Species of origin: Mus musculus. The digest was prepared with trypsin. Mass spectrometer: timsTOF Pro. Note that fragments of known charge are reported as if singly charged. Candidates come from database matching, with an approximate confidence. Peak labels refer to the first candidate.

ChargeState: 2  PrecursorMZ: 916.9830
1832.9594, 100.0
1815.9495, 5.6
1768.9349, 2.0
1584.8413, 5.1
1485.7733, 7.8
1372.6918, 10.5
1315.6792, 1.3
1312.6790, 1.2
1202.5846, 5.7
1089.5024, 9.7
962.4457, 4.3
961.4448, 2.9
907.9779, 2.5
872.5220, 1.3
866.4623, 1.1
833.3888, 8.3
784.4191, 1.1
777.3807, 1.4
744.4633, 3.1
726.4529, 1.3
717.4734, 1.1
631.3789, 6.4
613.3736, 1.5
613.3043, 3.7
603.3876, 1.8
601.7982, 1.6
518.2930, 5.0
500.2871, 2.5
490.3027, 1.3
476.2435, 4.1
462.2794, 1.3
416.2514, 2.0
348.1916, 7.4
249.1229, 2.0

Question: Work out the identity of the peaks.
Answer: 476.2435 -> y(4) | 613.3043 -> y(5) +H | 833.3888 -> y(7) +GY | 961.4448 -> y(8) +Q | 1089.5024 -> y(9) +Q | 1202.5846 -> y(10) +L | 601.7982 -> y(10)++ | 1315.6792 -> y(11) +L | 1372.6918 -> y(12) +G | 1485.7733 -> y(13) +L | 1584.8413 -> y(14) +V | 866.4623 -> y(15)++ +F | 249.1229 -> b(2) +TF | 348.1916 -> b(3) +V | 518.2930 -> b(5) +LG | 631.3789 -> b(6) +L | 744.4633 -> b(7) +L | 872.5220 -> b(8) +Q | 784.4191 -> y(14)-NH3++ | 500.2871 -> b(5)-H2O | 613.3736 -> b(6)-H2O | 726.4529 -> b(7)-H2O | 490.3027 -> a(5) | 603.3876 -> a(6) | 907.9779 -> p-H2O++ | 1832.9594 -> p

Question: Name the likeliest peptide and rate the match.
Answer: TFVLGLLQQGYHSVDR - very high

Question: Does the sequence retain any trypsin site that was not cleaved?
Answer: None.

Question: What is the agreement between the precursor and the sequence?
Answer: Error in ppm: -3.6 (calculated m/z 916.9863).

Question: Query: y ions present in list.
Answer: y4, y5, y7, y8, y9, y10, y11, y12, y13, y14 and y15.

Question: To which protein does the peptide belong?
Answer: Ubiquitin carboxyl-terminal hydrolase 38 (Usp38, Q8BW70), residues 83 to 98.